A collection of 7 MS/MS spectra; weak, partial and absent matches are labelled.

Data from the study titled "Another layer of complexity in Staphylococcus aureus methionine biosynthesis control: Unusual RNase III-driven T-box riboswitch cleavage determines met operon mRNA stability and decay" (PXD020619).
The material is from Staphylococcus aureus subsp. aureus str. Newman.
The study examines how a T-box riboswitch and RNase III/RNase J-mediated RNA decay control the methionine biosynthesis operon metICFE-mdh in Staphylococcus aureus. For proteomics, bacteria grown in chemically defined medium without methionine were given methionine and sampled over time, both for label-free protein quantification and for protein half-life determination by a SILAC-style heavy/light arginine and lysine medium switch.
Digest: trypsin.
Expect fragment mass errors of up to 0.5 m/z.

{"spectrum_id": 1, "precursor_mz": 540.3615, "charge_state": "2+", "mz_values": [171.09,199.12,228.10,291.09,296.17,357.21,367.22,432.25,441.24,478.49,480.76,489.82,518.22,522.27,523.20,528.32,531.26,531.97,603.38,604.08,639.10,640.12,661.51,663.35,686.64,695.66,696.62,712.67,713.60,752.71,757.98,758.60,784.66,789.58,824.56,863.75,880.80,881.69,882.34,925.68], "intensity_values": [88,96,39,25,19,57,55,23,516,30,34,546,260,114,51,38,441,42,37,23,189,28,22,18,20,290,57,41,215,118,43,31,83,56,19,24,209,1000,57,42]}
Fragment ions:
* 713.60 = y6
* 784.66 = y7
* 881.69 = y8
* 441.24 = y8²⁺
* 489.82 = y9²⁺
* 199.12 = b2
* 296.17 = b3
* 367.22 = b4
* 789.58 = b8
* 925.68 = b9
* 863.75 = y8-H2O
* 171.09 = a2
* 531.26 = prec-H2O²⁺
Shortlist:
1) TPPAPVLLK[Label:13C(6)15N(2)]K[Label:13C(6)15N(2)], probability 0.99
Calculated monoisotopic mass: 1078.7085 Da
Residues the ladder does not order: P5-L8

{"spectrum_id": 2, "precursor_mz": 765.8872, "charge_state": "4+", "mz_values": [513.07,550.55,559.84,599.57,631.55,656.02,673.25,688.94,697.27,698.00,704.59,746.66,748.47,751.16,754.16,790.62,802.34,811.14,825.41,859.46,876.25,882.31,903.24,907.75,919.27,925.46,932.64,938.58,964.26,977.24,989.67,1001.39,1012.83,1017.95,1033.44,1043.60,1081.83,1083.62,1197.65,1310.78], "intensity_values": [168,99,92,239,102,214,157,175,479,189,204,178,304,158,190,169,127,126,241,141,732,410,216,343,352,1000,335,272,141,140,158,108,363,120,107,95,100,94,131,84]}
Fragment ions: -
Shortlist: no confident match

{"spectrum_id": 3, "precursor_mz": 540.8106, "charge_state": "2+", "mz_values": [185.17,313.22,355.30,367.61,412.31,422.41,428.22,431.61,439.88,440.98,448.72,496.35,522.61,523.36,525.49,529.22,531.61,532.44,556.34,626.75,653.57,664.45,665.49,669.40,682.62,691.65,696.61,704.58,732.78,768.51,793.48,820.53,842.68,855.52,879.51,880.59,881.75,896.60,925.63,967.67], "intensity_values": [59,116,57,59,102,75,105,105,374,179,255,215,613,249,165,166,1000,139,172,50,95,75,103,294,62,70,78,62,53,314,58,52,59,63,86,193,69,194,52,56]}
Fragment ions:
* 428.22 = y4
* 556.34 = y5
* 669.40 = y6
* 768.51 = y7
* 896.60 = y8
* 448.72 = y8²⁺
* 967.67 = y9
* 185.17 = b2
* 313.22 = b3
* 412.31 = b4
* 525.49 = b5
* 653.57 = b6
* 855.52 = b8
* 879.51 = y8-NH3
* 439.88 = y8-H2O²⁺
* 531.61 = prec-H2O²⁺
Shortlist:
1) IAQVLQSDAK[Label:13C(6)15N(2)], probability 0.99
Calculated monoisotopic mass: 1079.6066 Da
Residues the ladder does not order: S7-D8, A9-K10

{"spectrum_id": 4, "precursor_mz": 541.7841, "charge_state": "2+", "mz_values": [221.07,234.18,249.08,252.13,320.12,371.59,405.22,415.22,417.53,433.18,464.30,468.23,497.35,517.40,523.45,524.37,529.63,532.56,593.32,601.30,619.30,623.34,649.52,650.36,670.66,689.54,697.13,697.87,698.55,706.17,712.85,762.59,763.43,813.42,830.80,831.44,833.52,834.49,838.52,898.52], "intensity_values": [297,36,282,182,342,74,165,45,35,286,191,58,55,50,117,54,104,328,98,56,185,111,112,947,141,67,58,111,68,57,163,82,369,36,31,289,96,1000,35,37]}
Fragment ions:
* 252.13 = y2
* 464.30 = y4
* 593.32 = y5
* 650.36 = y6
* 763.43 = y7
* 834.49 = y8
* 249.08 = b2
* 320.12 = b3
* 433.18 = b4
* 619.30 = b6
* 831.44 = b8
* 234.18 = y2-H2O
* 415.22 = b4-H2O
* 601.30 = b6-H2O
* 813.42 = b8-H2O
* 221.07 = a2
* 405.22 = a4
* 532.56 = prec-H2O²⁺
Shortlist:
1) TFAIGEPDPK[Label:13C(6)15N(2)], probability 0.99
Calculated monoisotopic mass: 1081.5535 Da
Residues the ladder does not order: T1-F2, P7-D8, P9-K10

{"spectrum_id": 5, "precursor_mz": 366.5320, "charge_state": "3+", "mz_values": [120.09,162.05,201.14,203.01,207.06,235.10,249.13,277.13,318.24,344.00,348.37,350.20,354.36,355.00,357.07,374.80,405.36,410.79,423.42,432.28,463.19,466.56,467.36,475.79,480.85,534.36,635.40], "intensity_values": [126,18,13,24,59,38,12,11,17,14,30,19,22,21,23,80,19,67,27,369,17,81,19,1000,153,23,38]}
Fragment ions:
* 534.36 = y4
* 635.40 = y5
* 374.80 = y6²⁺
* 432.28 = y7²⁺
* 475.79 = y8²⁺
* 235.10 = b2
* 350.20 = b3
* 423.42 = y7-H2O²⁺
* 207.06 = a2
* 120.09 = immonium F
Shortlist:
1) FSDITENK[Label:13C(6)15N(2)]K[Label:13C(6)15N(2)], probability 0.99
Calculated monoisotopic mass: 1096.5735 Da
Residues the ladder does not order: E6-K9

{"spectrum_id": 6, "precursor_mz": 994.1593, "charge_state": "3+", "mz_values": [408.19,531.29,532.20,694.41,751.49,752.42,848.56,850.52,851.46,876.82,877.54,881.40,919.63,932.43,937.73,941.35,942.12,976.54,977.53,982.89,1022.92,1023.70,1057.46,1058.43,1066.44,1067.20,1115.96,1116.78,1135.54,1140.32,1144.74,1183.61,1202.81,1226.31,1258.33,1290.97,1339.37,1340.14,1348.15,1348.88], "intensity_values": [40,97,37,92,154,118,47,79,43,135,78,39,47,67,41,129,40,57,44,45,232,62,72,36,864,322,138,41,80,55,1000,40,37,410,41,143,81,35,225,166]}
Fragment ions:
* 751.49 = y6
* 848.56 = y7
* 876.82 = y15²⁺
* 941.35 = y16²⁺
* 1022.92 = y17²⁺
* 1066.44 = y18²⁺
* 531.29 = b4
* 694.41 = b5
* 850.52 = b7
* 1115.96 = y19²⁺ or b19²⁺
* 532.20 = b4+i
* 851.46 = b7+i
Shortlist:
1) [Delta:H(2)C(2)]-FLDEYGVSYEPIDIVQHTPTINEFK, probability 0.40
2) other, probability 0.60

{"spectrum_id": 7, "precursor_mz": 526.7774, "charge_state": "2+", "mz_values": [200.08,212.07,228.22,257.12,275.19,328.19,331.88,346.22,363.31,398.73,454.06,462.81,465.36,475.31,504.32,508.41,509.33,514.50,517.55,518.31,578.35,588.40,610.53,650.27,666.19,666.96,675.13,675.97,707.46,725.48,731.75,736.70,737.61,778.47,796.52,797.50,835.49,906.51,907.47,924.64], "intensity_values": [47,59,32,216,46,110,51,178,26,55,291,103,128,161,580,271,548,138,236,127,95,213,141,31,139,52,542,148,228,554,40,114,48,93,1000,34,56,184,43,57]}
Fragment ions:
* 275.19 = y3
* 346.22 = y4
* 475.31 = y5
* 588.40 = y6
* 725.48 = y7
* 363.31 = y7²⁺
* 796.52 = y8
* 398.73 = y8²⁺
* 924.64 = y9
* 462.81 = y9²⁺
* 257.12 = b2
* 328.19 = b3
* 465.36 = b4
* 578.35 = b5
* 778.47 = b7
* 835.49 = b8
* 906.51 = b9
* 454.06 = b9²⁺ or y9-H2O²⁺
* 707.46 = b6 or y7-H2O
* 797.50 = y8+i
Shortlist:
1) [Carbamidomethyl]-AQAHIEAGAK, probability 0.85
2) other, probability 0.15
Calculated monoisotopic mass: 1051.5411 Da
Residues the ladder does not order: none